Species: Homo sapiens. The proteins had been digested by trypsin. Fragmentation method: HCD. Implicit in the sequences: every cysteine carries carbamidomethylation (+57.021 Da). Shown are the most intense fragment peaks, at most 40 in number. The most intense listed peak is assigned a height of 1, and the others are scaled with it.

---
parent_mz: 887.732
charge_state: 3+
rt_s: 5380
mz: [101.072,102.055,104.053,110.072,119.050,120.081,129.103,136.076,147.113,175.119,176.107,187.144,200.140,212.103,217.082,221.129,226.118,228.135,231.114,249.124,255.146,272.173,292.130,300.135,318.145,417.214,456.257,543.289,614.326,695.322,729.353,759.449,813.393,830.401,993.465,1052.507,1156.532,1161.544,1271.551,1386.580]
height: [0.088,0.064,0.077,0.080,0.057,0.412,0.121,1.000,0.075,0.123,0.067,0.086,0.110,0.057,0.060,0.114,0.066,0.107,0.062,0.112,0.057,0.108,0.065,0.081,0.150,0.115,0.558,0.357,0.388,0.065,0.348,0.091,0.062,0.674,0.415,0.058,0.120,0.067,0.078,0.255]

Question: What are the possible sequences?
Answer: FTSVMFGYQTIDDYYTDASPSPR
Confidence in the match: 99%

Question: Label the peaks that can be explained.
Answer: 136.076 imm. Y | 830.401 y8 | 456.257 y4 | 993.465 y9 | 120.081 imm. F | 614.326 y6 | 543.289 y5 | 729.353 y7 | 1386.580 y12 | 318.145 b3-H2O | 175.119 y1 | 1156.532 y10 | 417.214 b4-H2O | 221.129 a2 | 249.124 b2 | 272.173 y2 | 101.072 imm. Q | 1271.551 y11 | 104.053 imm. M | 695.322 b6-H2O | 292.130 internal YQ | 231.114 b2-H2O | 217.082 internal TD | 255.146 y2-NH3

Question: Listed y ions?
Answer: y1, y2, y4, y5, y6, y7, y8, y9, y10, y11 and y12.

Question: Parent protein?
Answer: Phospholipase ABHD3 (ABHD3, Q8WU67), residues 308 to 330.

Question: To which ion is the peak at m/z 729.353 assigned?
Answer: The ion at m/z 729.353 is y7, corresponding to the last 7 residues (DASPSPR), charge 1+.